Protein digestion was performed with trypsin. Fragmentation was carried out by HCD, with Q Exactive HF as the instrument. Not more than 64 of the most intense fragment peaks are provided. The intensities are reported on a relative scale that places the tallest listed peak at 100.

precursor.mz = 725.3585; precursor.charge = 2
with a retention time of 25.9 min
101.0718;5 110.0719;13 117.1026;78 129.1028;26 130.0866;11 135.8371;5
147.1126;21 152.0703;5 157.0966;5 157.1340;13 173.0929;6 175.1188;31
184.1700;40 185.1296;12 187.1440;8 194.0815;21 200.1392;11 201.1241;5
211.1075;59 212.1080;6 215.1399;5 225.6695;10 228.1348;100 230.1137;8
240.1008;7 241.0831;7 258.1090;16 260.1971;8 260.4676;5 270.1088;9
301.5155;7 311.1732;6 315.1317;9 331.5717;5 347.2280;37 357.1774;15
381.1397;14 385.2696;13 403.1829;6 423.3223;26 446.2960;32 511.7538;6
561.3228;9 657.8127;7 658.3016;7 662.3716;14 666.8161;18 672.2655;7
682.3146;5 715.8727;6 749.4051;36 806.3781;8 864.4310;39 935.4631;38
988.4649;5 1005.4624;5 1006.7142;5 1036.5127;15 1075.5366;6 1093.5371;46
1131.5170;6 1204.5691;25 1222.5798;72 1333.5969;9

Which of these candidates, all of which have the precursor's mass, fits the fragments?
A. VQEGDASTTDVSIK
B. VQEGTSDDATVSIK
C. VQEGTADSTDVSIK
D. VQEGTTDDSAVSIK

C
The matched b and y ions number 11 for A, 10 for B, 14 for C and 10 for D.

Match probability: 99%
Peak annotations: y1+ +K at 147.11; y2+ +I at 260.20; y3+ +S at 347.23; y4+ +V at 446.30; y5+ +D at 561.32; y6+ +T at 662.37; y7+ +S at 749.41; y8+ +D at 864.43; y9+ +A at 935.46; y10+ +T at 1036.51; y11+ +G at 1093.54; y12+ +E at 1222.58; b2+ +VQ at 228.13; b3+ +E at 357.18; y1-H2O+ at 129.10; y1-NH3+ at 130.09; y11-H2O+ at 1075.54; y12-H2O+ at 1204.57; y13-NH3+ at 1333.60; y13-H2O++ at 666.82; b2-NH3+ at 211.11; a2+ at 200.14; int. TA at 173.09; int. SI at 201.12; int. GTA at 230.11; int. QE at 258.11; int. QEG at 315.13; int. STDV at 403.18; Q immonium at 101.07